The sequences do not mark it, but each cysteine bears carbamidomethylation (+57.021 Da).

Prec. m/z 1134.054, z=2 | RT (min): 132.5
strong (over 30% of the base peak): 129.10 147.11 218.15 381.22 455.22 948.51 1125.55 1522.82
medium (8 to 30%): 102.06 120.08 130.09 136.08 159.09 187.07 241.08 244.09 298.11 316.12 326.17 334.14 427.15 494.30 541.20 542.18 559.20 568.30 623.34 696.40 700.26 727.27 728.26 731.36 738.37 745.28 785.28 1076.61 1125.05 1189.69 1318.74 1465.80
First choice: EGEENWGFELKPLDEIYAK [0.99]
Elemental formula: C104H151N23O34; Intensity explained: 95%; Backbone bonds with an ion: 15 of 18; Organism: Candida albicans; Residues whose order the peaks leave open: E1-G2, E4-N5, P12-L13
Marked peaks: 147.11 y1; 218.15 y2; 381.22 y3; 494.30 y4; 623.34 y5; 738.37 y6; 948.51 y8; 1076.61 y9; 1189.69 y10; 1318.74 y11; 1465.80 y12; 1522.82 y13; 187.07 b2; 316.12 b3; 559.20 b5; 745.28 b6; 129.10 y1-H2O; 130.09 y1-NH3; 298.11 b3-H2O; 427.15 b4-H2O; 541.20 b5-H2O; 542.18 b5-NH3; 727.27 b6-H2O; 728.26 b6-NH3; 785.28 b7-NH3; 102.06 a1; 1125.05 p-H2O(2+); 1125.55 p-NH3(2+); 244.09 EN internal; 326.17 PLD internal; 334.14 GFE internal; 455.22 PLDE internal; 568.30 PLDEI internal; 731.36 PLDEIY internal; 120.08 immonium F; 136.08 immonium Y; 159.09 immonium W

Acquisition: Material from Candida albicans was analysed. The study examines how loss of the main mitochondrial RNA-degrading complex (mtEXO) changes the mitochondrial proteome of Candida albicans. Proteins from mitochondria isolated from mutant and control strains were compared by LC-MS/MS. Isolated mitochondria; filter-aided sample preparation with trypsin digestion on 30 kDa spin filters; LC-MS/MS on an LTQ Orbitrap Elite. The digest was prepared with trypsin. MS/MS on LTQ Orbitrap Elite, fragmentation by HCD.